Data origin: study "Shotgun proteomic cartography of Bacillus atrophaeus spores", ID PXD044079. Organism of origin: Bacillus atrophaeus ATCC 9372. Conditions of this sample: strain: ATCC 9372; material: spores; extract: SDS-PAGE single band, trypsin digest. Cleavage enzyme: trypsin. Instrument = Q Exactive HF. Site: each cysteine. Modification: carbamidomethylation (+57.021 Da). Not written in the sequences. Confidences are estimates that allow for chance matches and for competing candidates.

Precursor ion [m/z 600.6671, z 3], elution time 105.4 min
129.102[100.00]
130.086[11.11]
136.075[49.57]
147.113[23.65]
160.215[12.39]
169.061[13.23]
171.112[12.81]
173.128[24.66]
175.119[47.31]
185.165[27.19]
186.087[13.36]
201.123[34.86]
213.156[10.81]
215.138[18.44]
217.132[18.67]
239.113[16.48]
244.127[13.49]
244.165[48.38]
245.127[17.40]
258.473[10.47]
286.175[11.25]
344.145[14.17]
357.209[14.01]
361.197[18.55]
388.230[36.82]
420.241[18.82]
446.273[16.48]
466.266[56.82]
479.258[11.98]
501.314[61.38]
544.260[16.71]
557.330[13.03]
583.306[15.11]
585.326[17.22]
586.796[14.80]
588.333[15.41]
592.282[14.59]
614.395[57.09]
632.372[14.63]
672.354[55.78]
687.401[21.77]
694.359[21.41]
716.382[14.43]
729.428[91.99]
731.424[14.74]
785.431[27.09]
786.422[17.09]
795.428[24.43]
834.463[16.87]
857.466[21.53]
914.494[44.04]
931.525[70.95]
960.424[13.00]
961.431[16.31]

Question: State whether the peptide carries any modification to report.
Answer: None.

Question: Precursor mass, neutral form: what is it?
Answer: 1798.979 Da; that is (m/z − 1.00728) times 3.

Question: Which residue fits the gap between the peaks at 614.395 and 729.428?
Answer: The step is 115.033; aspartate (D) has residue mass 115.027 and matches it.

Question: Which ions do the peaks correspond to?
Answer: y1 +R (175.119), y3 +NV (388.230), y4 +L (501.314), y5 +L (614.395), y6 +D (729.428), y8 +GQ (914.494), b2 +SL (201.123), b5 +KDL (557.330), b6 +D (672.354), b7 +I (785.431), y7-H2O^2 (420.241), a2 (173.128), DLD internal (344.145), LKD internal (357.209)

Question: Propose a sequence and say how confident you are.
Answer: SLKDLDITGQDLLNVR (prob. 99%)

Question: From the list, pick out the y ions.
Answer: y1, y3, y4, y5, y6 and y8.

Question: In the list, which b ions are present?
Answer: b2, b5, b6 and b7.

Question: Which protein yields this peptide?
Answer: CCA-adding enzyme (cca, A0ABN3ZEX5), residues 341 to 356.